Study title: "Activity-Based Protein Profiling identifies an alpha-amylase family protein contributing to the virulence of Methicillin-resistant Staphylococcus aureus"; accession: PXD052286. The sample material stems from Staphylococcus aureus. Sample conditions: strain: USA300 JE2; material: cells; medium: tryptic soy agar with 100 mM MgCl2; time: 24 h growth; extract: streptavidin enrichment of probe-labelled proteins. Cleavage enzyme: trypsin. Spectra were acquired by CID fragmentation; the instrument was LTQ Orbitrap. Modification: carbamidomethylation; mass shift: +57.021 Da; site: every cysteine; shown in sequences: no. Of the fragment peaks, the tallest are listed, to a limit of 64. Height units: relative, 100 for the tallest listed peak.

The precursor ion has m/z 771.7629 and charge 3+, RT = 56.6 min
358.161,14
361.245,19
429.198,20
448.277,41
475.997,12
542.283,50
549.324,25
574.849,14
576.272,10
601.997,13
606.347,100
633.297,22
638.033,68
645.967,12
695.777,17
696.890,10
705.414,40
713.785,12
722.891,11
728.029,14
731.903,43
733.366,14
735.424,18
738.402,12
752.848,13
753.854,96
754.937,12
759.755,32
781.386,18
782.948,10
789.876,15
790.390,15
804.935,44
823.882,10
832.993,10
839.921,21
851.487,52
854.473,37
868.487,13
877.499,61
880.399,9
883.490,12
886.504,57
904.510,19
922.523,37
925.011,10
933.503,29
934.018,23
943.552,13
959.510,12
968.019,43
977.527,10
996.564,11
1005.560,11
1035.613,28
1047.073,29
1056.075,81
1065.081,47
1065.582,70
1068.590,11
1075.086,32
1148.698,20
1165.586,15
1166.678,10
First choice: AIDELPVIALLCTQAVGTSTIK (0.99)
Formula: C102H177N25O33S | Intensity explained: 51% | Source protein: 3-phosphoshikimate 1-carboxyvinyltransferase (aroA, P63584) | Location: 315-336 | Taxon: Staphylococcus aureus | Neutral mass: 2312.267 Da | Order taken from the database: A1-I2, D3-E4, P6-V7, Q14-A15, T20-K22
Assigned peaks: 606.347 -> y(6); 1056.075 -> y(20)-H2O^2; 1065.582 -> y(20)^2 M+1; 877.499 -> y(17)-H2O^2; 886.504 -> y(17)^2; 851.487 -> b(8); 542.283 -> b(5); 1065.081 -> y(20)^2; 731.903 -> y(14)^2; 448.277 -> y(4); 705.414 -> y(7); 922.523 -> b(9); 1035.613 -> b(10); 549.324 -> y(5); 1148.698 -> b(11); 429.198 -> b(4); 361.245 -> y(3); 904.510 -> y(9); 1165.586 -> y(11); 358.161 -> int. IDE; 738.402 -> b(7); 1005.560 -> y(10); 722.891 -> y(14)-H2O^2